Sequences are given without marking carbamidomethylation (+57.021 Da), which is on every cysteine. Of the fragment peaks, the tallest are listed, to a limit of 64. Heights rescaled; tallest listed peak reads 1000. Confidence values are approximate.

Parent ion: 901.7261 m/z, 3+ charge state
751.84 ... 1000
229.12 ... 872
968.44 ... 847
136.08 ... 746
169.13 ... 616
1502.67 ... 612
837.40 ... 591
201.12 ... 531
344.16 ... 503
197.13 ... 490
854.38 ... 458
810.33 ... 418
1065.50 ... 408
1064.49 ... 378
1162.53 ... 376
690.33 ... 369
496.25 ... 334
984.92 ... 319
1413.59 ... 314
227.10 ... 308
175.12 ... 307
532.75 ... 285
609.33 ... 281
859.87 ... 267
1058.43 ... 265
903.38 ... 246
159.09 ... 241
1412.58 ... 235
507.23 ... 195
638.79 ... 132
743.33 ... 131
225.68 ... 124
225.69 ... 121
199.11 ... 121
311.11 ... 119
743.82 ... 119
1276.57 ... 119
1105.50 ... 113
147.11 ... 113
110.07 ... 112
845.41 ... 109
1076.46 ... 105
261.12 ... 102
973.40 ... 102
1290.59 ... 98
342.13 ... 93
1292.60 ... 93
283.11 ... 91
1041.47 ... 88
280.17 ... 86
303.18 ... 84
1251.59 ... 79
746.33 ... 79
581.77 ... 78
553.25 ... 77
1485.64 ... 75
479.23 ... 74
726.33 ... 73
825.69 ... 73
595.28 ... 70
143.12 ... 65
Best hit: VEYPVM(ox)YSTDPENGHMFNCIQR
Confidence in the match: very strong
Share of listed intensity explained: 69%
Cleavages seen: 14 of 21
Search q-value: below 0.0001
Species: Mus musculus
Measured neutral mass: 2702.156 Da
Fragment assignments:
- imm. H, 110.07
- imm. Y, 136.08
- internal-PV-CO, 169.13
- y1, 175.12
- internal-PV, 197.13
- internal-PE-CO, 199.11
- a2, 201.12
- internal-PE, 227.10
- b2, 229.12
- internal-YP, 261.12
- internal-M(ox)Y-CO, 283.11
- y2, 303.18
- internal-M(ox)Y, 311.11
- internal-DPE, 342.13
- internal-PVM(ox), 344.16
- internal-YPVM(ox), 507.23
- y8^2, 553.25
- y9^2, 581.77
- y10^2, 638.79
- y5, 690.33
- y12-NH3^2, 743.33
- y12^2, 751.84
- y20^3, 825.69
- y6, 837.40
- y14^2, 859.87
- y15^2, 903.38
- y7, 968.44
- y16^2, 984.92
- y17^2, 1058.43
- y8, 1105.50
- y9, 1162.53
- y10, 1276.57
- y12-NH3, 1485.64
- y12, 1502.67

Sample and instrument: The sample material stems from Mus musculus. Sample conditions: strain: NIH3T3; material: cell lysate; extract: biotinylated 20(S)-hydroxycholesterol probe pulldown. The digesting enzyme was trypsin. Fragment ions were generated by HCD.